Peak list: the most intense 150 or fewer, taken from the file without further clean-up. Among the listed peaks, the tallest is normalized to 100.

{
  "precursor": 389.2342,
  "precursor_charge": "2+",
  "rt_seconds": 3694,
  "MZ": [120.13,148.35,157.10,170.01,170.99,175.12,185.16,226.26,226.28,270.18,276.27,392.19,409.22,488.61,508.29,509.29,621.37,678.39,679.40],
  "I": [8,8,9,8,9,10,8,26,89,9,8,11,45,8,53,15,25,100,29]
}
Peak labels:
b2: 157.10
y1: 175.12
b3: 270.18
y3-17: 392.19
y3: 409.22
y4: 508.29
y4 isotope: 509.29
y5: 621.37
y6: 678.39
y6 isotope: 679.40
Peptide candidates:
#1 VGLVSFR | 99%
PTMs: none | Precursor mass error: -0.8 ppm | Explained intensity: 64% | Bonds covered: 5 of 6 | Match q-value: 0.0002 | From protein: AAA+ ATPase domain-containing protein (CHLRE_01g019850v5, A0A2K3E613) | Residues: 751-757 | Organism: Chlamydomonas reinhardtii

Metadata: Species listed for the study: Synechocystis sp. PCC 6803 and Chlamydomonas reinhardtii. Digitonin lysis, anti-VIPP1 (Protein A Dynabeads) or anti-FLAG M2 immunoprecipitation, SDS-PAGE, in-gel reduction, alkylation and trypsin digestion; nano-LC C18 with Orbitrap Exploris 480 FAIMS DDA or Orbitrap Astral DIA. The enzyme used for digestion was trypsin. Method used for fragmentation: HCD.